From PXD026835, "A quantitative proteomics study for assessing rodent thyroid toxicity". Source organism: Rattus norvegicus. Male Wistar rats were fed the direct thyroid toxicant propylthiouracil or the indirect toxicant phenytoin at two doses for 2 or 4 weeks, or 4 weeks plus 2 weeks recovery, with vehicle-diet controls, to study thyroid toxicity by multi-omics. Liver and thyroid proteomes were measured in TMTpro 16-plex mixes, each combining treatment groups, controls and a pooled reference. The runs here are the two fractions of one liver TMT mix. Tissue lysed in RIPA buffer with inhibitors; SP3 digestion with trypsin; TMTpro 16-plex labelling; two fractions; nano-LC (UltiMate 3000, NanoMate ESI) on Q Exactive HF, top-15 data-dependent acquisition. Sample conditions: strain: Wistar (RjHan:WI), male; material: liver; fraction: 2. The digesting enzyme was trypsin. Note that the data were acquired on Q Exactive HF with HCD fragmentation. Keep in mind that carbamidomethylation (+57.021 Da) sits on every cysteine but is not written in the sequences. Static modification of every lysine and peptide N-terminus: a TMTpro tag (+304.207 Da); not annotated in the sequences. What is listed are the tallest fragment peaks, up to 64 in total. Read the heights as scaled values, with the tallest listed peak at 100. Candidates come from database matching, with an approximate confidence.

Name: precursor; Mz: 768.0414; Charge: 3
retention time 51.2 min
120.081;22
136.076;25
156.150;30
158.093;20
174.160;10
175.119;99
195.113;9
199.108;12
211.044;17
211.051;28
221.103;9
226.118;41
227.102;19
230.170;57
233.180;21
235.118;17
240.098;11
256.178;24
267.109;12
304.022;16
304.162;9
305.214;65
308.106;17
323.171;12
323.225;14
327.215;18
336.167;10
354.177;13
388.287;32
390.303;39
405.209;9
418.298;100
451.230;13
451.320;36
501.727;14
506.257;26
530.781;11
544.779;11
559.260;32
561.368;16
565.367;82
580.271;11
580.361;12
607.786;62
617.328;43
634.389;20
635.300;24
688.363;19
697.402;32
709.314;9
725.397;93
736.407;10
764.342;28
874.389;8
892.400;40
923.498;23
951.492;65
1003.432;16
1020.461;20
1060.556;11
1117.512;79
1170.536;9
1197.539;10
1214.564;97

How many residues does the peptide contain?
Number of residues: 16.

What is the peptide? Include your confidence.
IFCPEHPPQQEETTER [99%]

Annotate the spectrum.
m/z 175.12: y1
m/z 304.16: y2
m/z 405.21: y3
m/z 506.26: y4
m/z 635.30: y5
m/z 764.34: y6
m/z 892.40: y7
m/z 1020.46: y8
m/z 1117.51: y9
m/z 559.26: y9++
m/z 1214.56: y10
m/z 607.79: y10++
m/z 418.30: b1
m/z 565.37: b2
m/z 725.40: b3
m/z 951.49: b5
m/z 544.78: b6++
m/z 158.09: y1-NH3
m/z 874.39: y7-H2O
m/z 1003.43: y8-NH3
m/z 501.73: y8-H2O++
m/z 1197.54: y10-NH3
m/z 390.30: a1
m/z 697.40: a3
m/z 923.50: a5
m/z 195.11: internal PP
m/z 199.11: internal PE-CO
m/z 226.12: internal PQ
m/z 227.10: internal PE
m/z 235.12: internal HP
m/z 267.11: internal EH
m/z 308.11: internal FC
m/z 323.17: internal PPQ
m/z 354.18: internal PQQ
m/z 451.23: internal PPQQ
m/z 580.27: internal PPQQE
m/z 709.31: internal PPQQEE
m/z 120.08: imm. F
m/z 305.21: cleaved tag